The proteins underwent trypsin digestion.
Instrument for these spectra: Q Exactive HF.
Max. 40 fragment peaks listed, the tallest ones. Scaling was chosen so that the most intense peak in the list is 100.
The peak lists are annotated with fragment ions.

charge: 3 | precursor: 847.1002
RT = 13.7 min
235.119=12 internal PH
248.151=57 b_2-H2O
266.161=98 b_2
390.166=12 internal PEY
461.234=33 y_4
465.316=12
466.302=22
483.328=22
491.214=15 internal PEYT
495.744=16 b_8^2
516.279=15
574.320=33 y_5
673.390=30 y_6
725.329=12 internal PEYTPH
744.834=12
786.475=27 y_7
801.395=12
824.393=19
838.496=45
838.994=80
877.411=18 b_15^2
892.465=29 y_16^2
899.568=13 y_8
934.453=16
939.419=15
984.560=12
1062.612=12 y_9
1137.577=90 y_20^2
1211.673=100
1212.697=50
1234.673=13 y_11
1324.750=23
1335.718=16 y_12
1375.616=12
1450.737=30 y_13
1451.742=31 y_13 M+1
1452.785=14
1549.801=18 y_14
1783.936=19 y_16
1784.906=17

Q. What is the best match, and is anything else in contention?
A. {"HKPEYTPHVDTGDYIIVINAEK": 0.99}

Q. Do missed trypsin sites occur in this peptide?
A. None were missed.

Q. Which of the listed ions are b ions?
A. b2, b8 and b15.

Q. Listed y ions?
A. y4, y5, y6, y7, y8, y9, y11, y12, y13, y14, y16 and y20.